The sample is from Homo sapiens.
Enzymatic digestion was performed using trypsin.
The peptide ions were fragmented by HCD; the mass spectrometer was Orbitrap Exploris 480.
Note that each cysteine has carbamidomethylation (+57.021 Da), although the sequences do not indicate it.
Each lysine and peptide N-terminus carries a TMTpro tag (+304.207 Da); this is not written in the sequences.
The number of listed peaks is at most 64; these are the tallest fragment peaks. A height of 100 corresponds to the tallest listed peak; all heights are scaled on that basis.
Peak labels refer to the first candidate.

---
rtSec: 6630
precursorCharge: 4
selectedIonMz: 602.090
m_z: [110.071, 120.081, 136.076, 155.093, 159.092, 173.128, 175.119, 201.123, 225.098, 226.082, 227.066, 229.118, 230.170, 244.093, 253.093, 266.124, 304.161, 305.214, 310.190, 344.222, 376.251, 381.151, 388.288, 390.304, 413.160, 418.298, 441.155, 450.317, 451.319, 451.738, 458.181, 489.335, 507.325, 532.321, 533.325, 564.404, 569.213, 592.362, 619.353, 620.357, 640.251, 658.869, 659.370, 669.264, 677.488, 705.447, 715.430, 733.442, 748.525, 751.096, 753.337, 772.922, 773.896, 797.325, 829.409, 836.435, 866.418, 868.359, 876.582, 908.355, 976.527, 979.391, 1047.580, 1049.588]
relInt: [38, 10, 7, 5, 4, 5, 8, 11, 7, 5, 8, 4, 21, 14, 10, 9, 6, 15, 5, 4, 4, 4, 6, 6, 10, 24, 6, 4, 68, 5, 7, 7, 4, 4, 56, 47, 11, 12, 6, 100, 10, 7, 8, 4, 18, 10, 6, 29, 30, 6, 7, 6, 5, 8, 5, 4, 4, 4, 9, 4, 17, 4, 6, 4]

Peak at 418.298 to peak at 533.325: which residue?
The step is 115.027; aspartate (D) has residue mass 115.027 and matches it.

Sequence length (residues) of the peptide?
16 residues long.

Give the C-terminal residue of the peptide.
Lysine (K).

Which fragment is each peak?
451.319 → y1 +K
564.404 → y2 +L
677.488 → y3 +L
748.525 → y4 +A
876.582 → y5 +Q
507.325 → y6(2+) +H
658.869 → y9(2+) +GMD
772.922 → y11(2+) +DI
418.298 → b1 +L
533.325 → b2 +D
620.357 → b3 +S
733.442 → b4 +L
976.527 → b6 +QD
829.409 → b12(2+)
715.430 → b4-18
390.304 → a1
592.362 → a3
705.447 → a4
173.128 → internal SL-28
201.123 → internal SL
225.098 → internal DH-28
229.118 → internal DI
244.093 → internal QD
253.093 → internal DH
266.124 → internal HQ
381.151 → internal DHQ
441.155 → internal GMDH
110.071 → imm. H
305.214 → intact tag
659.370 → y9(2+)+i

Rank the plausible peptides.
{"LDSLQDIGMDHQALLK": 0.99}

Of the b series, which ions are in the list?
b1, b2, b3, b4, b6 and b12.

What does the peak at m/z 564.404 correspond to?
Ion: y2. m/z: 564.404. Corresponds to the last 2 residues (LK), charge 1+.

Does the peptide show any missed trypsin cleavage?
None were missed.

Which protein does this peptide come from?
Nucleobindin-2 (NUCB2, P80303), residues 122 to 137.